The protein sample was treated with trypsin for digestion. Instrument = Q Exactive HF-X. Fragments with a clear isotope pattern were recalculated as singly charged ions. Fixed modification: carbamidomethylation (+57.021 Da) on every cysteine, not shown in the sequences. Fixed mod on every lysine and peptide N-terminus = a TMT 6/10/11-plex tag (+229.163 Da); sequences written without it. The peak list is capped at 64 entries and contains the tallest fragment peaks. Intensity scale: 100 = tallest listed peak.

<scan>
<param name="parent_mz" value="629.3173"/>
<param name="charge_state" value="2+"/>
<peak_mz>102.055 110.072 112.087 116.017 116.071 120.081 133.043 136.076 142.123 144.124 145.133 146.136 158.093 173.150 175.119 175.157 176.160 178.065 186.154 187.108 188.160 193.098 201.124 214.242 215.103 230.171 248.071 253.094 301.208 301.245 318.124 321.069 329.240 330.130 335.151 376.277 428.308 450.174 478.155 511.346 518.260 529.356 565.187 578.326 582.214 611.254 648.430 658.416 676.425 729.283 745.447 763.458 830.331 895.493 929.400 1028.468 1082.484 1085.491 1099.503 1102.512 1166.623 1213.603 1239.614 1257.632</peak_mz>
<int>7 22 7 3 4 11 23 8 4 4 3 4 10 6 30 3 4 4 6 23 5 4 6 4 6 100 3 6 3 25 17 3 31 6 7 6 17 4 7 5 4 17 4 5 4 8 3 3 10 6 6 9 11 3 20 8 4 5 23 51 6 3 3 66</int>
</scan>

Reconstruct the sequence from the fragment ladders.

The neutral mass of the precursor (m/z 629.3173, 2+) is 1256.620 Da.

y series (read from the C-terminus; start 19.018, water plus a proton):
y1 175.119: +156.101 = R
y2 335.151: +160.032 = C(+57.02)
y4 582.214: +247.063 = a gap consistent with C(+57.02) + S
y5 729.283: +147.069 = F
y6 830.331: +101.048 = T
y7 929.400: +99.069 = V
What is left from the last y ion to MH+: 328.23 = V with the terminal +229.16

b series read N-terminus first; origin at a proton (1.007):
b1 329.240: +328.233 = V with the terminal +229.16
b2 428.308: +99.068 = V
b3 529.356: +101.048 = T
b4 676.425: +147.069 = F
b5 763.458: +87.033 = S
Delta mass, final b ion to full peptide (MH+ minus water): 476.16 = an unresolved gap

From b 763.458, y 335.151 and the neutral mass: 160.03 = C(+57.02)

The peptide matched here is VVTFSCCR; its mass is calculated as 1256.621 Da.

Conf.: 0.99
Fragment annotation:
112.087  imm. R-17
120.081  imm. F
133.043  imm. C(cam)
158.093  y1-17
175.119  y1
230.171  whole tag
301.245  a1
318.124  y2-17
329.240  b1
335.151  y2
428.308  b2
478.155  y3-17
511.346  b3-18
529.356  b3
565.187  y4-17
582.214  y4
648.430  a4
658.416  b4-18
676.425  b4
729.283  y5
745.447  b5-18
763.458  b5
830.331  y6
929.400  y7
1257.632  precursor